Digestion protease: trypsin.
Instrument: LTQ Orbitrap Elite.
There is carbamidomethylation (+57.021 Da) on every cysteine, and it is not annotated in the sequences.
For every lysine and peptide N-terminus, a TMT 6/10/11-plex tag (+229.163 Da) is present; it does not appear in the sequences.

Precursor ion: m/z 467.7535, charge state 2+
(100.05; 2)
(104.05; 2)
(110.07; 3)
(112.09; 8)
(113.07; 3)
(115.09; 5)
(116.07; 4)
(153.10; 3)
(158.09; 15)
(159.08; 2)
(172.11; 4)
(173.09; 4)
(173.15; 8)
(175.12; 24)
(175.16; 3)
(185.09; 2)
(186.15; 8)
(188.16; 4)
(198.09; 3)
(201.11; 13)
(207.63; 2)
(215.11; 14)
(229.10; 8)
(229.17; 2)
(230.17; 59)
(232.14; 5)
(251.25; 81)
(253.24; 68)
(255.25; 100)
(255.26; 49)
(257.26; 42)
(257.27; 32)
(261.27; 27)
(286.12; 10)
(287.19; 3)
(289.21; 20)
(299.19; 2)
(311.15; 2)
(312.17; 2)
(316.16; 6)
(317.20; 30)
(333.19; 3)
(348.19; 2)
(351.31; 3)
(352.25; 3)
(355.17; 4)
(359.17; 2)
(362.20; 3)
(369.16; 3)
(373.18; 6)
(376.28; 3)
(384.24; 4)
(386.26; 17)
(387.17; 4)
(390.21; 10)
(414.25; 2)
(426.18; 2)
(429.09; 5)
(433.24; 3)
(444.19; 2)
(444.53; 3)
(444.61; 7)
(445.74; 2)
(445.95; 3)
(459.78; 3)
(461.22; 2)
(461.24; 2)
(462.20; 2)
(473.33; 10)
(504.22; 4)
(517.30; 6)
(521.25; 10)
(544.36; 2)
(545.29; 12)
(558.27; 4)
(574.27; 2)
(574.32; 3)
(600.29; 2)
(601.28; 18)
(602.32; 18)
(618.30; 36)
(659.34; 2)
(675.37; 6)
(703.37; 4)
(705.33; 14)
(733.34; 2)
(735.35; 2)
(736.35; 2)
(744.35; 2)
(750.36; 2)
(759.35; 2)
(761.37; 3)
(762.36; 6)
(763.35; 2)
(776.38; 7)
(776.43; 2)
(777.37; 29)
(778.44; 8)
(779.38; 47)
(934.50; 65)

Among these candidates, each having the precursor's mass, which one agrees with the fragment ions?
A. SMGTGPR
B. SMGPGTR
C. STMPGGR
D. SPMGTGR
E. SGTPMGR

D, i.e. SPMGTGR. Looking at matched b and y ions, we get 3 for A, 6 for B, 5 for C, 11 for D and 5 for E.

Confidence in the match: 0.99
Fragment annotation:
mz,ion
934.50,precursor
230.17,whole tag
618.30,y6
317.20,b1
175.12,y1
289.21,a1
601.28,y6-NH3
602.32,b4
386.26,a2
158.09,y1-NH3
215.11,y2-NH3
545.29,b3
286.12,int PMG
521.25,y5
390.21,y4
112.09,imm. R-NH3
675.37,a5
517.30,a3
373.18,y4-NH3
316.16,y3-NH3
232.14,y2
387.17,int PMGT
504.22,y5-NH3
703.37,b5
574.32,a4
333.19,y3
600.29,y6-H2O
444.19,int PMGTG
104.05,imm. M
414.25,b2